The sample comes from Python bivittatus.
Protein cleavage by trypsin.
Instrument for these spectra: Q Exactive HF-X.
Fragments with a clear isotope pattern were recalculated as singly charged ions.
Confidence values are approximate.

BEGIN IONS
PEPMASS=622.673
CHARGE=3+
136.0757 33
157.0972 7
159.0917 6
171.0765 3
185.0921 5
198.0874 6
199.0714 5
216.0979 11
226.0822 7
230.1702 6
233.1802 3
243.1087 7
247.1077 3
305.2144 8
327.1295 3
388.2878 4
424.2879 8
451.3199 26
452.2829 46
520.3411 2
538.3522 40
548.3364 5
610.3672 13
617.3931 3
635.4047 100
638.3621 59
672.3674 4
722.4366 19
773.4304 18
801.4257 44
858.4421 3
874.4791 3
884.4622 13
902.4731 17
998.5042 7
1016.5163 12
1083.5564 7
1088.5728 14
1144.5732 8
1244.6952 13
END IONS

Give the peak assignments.
y1 +K[TMTpro]: 451.3199
y2 +S: 538.3522
y3 +P: 635.4047
y4 +S: 722.4366
b1 +[TMTpro]-F: 452.2829
b2 +W: 638.3621
b3 +Y: 801.4257
b4 +T: 902.4731
b5 +N: 1016.5163
b6 +Q: 1144.5732
y2-H2O: 520.3411
y3-H2O: 617.3931
b4-H2O: 884.4622
b5-H2O: 998.5042
a1: 424.2879
a2: 610.3672
a3: 773.4304
a4: 874.4791
internal SP-CO: 157.0972
internal SP: 185.0921
internal TN-H2O: 198.0874
internal TN: 216.0979
internal NQ: 243.1087
Imm-Y: 136.0757
Imm-W: 159.0917
intact tag: 305.2144

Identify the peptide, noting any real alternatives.
[TMTpro]-FWYTNQSPSK[TMTpro], 0.99

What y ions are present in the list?
y1, y2, y3 and y4.